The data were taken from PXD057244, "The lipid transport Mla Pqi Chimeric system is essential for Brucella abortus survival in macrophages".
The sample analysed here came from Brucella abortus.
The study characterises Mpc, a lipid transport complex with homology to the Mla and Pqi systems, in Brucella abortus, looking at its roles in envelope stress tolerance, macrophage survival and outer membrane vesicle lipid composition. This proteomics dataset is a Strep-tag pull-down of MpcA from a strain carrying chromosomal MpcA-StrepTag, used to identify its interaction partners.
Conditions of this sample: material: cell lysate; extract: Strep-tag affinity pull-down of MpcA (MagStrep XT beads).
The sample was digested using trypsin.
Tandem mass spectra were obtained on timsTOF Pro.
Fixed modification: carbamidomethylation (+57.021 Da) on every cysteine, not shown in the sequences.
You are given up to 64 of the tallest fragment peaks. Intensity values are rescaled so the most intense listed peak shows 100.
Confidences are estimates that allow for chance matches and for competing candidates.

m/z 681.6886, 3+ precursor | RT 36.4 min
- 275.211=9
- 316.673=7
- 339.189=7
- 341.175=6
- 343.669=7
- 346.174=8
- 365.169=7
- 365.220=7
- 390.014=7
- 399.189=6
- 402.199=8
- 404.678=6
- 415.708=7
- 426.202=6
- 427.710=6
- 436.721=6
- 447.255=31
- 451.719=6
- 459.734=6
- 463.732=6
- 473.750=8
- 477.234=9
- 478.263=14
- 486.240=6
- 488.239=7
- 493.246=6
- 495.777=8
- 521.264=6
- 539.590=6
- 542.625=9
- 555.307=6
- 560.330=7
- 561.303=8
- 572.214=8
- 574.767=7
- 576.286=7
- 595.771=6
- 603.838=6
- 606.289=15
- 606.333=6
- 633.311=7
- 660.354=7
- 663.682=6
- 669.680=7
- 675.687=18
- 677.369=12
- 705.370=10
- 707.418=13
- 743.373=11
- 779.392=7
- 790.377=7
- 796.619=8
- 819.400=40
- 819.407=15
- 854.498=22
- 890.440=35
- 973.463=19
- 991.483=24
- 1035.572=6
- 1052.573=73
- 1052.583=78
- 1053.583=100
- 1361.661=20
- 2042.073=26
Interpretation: GSKEFGVNATPTFFIN[+0.9840]GKK (likely)
Peak annotations: 275.211 -> y(2); 346.174 -> internal PTF; 402.199 -> b(4); 436.721 -> b(9)-H2O^2; 447.255 -> y(4); 478.263 -> y(8)^2; 493.246 -> internal PTFF; 560.330 -> y(5); 603.838 -> y(11)-H2O^2; 606.289 -> b(6); 606.333 -> internal PTFFI; 675.687 -> parent-H2O^3; 705.370 -> b(7); 707.418 -> y(6); 819.400 -> b(8); 890.440 -> b(9); 973.463 -> b(10)-H2O; 991.483 -> b(10); 1052.573 -> y(9)